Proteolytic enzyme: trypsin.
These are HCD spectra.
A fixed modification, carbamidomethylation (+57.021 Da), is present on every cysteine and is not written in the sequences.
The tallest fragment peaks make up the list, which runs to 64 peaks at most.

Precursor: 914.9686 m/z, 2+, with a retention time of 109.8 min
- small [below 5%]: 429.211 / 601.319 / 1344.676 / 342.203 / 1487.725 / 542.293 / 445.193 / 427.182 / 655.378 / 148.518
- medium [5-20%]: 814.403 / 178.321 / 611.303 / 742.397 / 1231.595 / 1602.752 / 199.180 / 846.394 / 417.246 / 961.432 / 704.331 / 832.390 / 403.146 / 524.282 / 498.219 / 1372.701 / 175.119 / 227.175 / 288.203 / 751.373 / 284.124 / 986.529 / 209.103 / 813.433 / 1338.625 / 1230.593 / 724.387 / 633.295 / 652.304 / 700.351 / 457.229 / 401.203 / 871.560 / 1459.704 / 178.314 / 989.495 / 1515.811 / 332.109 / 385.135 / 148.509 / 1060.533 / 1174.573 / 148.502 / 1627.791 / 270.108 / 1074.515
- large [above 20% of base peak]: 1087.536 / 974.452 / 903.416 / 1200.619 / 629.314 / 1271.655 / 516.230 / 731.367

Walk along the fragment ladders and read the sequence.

A precursor at m/z 914.9686 with charge 2+ means a neutral mass of 1827.923 Da.

y ions, from the C-terminus, starting at water plus a proton (19.018):
y1 175.119: +156.101 = R
y2 288.203: +113.084 = L/I
y3 417.246: +129.043 = E
y 731.367: +314.121 = a gap consistent with Q + W
y 846.394: +115.027 = D
y 903.416: +57.022 = G
y 974.452: +71.036 = A
y 1087.536: +113.084 = L/I
y 1200.619: +113.083 = L/I
y 1271.655: +71.036 = A
y 1372.701: +101.046 = T
y 1487.725: +115.024 = D
y 1602.752: +115.027 = D
From: last y ion; to: whole peptide (MH+); difference: 226.18 = a gap consistent with L/I + L/I

From the N-terminus, the b series, with one proton (1.007) as its origin:
b2 227.175: +226.168 = a gap consistent with L/I + L/I
b3 342.203: +115.028 = D
b4 457.229: +115.026 = D
b6 629.314: +172.085 = a gap consistent with A + T
b7 742.397: +113.083 = L/I

Combined: {226.168}DDTALLAGD{314.121}ELR. These steps give only the mass of each gap. I and L are not distinguished.

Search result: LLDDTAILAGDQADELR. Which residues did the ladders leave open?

226.168 = LL (calculated 226.168)
314.121 = QAD (calculated 314.123)
Peptide mass: 1827.921 Da (calculated).

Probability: 99%
Peak annotations:
ion	m/z
y10+	1087.536
y9+	974.452
y8+	903.416
y11+	1200.619
b6+	629.314
y12+	1271.655
y6+	731.367
b6-H2O+	611.303
b7+	742.397
y15+	1602.752
a2+	199.180
y7+	846.394
y3+	417.246
internal DDTA	403.146
y13+	1372.701
y1+	175.119
b2+	227.175
y2+	288.203
b7-H2O+	724.387
b4+	457.229
internal DTAI	401.203
internal DDT	332.109
a6+	601.319
b3+	342.203
y14+	1487.725
internal LDDT	445.193